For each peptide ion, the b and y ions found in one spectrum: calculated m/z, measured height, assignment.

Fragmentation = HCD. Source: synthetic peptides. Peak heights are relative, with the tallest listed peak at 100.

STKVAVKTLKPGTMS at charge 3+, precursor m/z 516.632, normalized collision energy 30
(106.0499,65) (y1)
(189.0870,35) (b2)
(237.0903,27) (y2)
(317.1819,20) (b3)
(338.1380,2) (y3)
(357.7291,11) (b7^2)
(367.1993,3) (y7^2)
(408.2529,28) (b8^2)
(416.2504,48) (b4)
(417.7231,8) (y8^2)
(464.7949,11) (b9^2)
(481.7706,26) (y9^2)
(487.2875,64) (b5)
(492.2122,100) (y5)
(528.8424,11) (b10^2)
(531.3048,4) (y10^2)
(566.8234,17) (y11^2)
(577.3688,3) (b11^2)
(586.3559,82) (b6)
(605.8795,7) (b12^2)
(616.3575,48) (y12^2)
(620.3073,52) (y6)
(656.4034,32) (b13^2)
(680.4050,78) (y13^2)
(714.4509,25) (b7)
(721.9236,28) (b14^2)
(730.9289,11) (y14^2)
(733.3913,48) (y7)
(815.4985,3) (b8)
(834.4390,70) (y8)
(928.5826,7) (b9)
(962.5339,11) (y9)
(1056.6776,3) (b10)
(1061.6023,2) (y10)
(1132.6394,2) (y11)

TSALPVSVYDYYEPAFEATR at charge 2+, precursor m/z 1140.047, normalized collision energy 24
(175.1190,3) (y1)
(189.0870,2) (b2)
(260.1241,65) (b3)
(276.1666,3) (y2)
(347.2037,10) (y3)
(373.2082,35) (b4)
(470.2609,7) (b5)
(476.2463,9) (y4)
(569.3293,17) (b6)
(623.3148,5) (y5)
(656.3614,7) (b7)
(694.3519,2) (y6)
(755.4298,16) (b8)
(791.4046,64) (y7)
(855.8859,1) (y14^2)
(905.4202,1) (y15^2)
(918.4931,5) (b9)
(920.4472,28) (y8)
(953.9465,100) (y16^2)
(1010.4885,11) (y17^2)
(1033.5200,4) (b10)
(1046.0071,1) (y18^2)
(1083.5105,27) (y9)
(1089.5231,1) (y19^2)
(1196.5834,4) (b11)
(1246.5739,19) (y10)
(1359.6467,3) (b12)
(1361.6008,24) (y11)
(1488.6893,6) (b13)
(1524.6642,52) (y12)
(1623.7325,10) (y13)
(1656.7792,1) (b15)
(1710.7646,20) (y14)
(1803.8475,1) (b16)
(1809.8330,3) (y15)
(1906.8857,34) (y16)
(1932.8901,1) (b17)

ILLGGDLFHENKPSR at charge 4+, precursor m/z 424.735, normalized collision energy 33
(175.1190,7) (y1)
(201.1187,5) (y5^3)
(227.1754,19) (b2)
(359.2037,22) (y3)
(434.2252,28) (y7^2)
(487.2987,4) (y4)
(507.7594,22) (y8^2)
(564.3015,16) (y9^2)
(601.3416,13) (y5)
(621.8149,6) (y10^2)
(650.3256,18) (y11^2)
(678.8364,100) (y12^2)
(730.3842,17) (y6)
(735.3784,9) (y13^2)
(867.4431,21) (y7)
(1014.5115,8) (y8)

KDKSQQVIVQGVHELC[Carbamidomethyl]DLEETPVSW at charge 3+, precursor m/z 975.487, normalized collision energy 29
(205.0972,32) (y1)
(244.1292,2) (b2)
(292.1292,100) (y2)
(372.2242,3) (b3)
(391.1976,3) (y3)
(407.7245,2) (b7^2)
(464.2665,2) (b8^2)
(488.2504,67) (y4)
(513.8007,3) (b9^2)
(577.8300,1) (b10^2)
(587.3148,3) (b5)
(589.2980,11) (y5)
(606.3408,1) (b11^2)
(715.3734,4) (b6)
(724.4044,2) (b13^2)
(788.9257,5) (b14^2)
(814.4418,10) (b7)
(845.4678,10) (b15^2)
(925.4831,7) (b16^2)
(927.5258,10) (b8)
(982.9966,30) (b17^2)
(1026.5942,7) (b9)
(1039.5386,29) (b18^2)
(1104.0599,34) (b19^2)
(1168.5812,29) (b20^2)
(1169.5729,9) (y20^2)
(1219.1050,54) (b21^2)
(1267.6313,2) (b22^2)
(1310.7427,3) (b12)
(1317.1656,13) (b23^2)
(1360.6816,3) (b24^2)

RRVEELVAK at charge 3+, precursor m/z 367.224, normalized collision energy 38
(147.1128,13) (y1)
(157.1084,3) (b2^2)
(218.1499,5) (y2)
(271.1639,20) (b4^2)
(313.2095,1) (b2)
(317.2183,1) (y3)
(335.6852,100) (b5^2)
(392.2272,26) (b6^2)
(412.2779,1) (b3)
(441.7614,5) (b7^2)
(541.3205,3) (b4)
(670.3631,9) (b5)
(783.4471,7) (b6)
(882.5156,1) (b7)

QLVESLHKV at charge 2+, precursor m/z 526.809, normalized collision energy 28
(118.0863,3) (y1)
(242.1499,33) (b2)
(246.1812,42) (y2)
(341.2183,13) (b3)
(356.7030,6) (y6^2)
(383.2401,26) (y3)
(406.2372,23) (y7^2)
(462.7793,6) (y8^2)
(468.2691,20) (b8^2)
(470.2609,2) (b4)
(496.3242,9) (y4)
(583.3562,45) (y5)
(670.3770,2) (b6)
(712.3988,73) (y6)
(807.4359,5) (b7)
(811.4672,100) (y7)
(924.5513,12) (y8)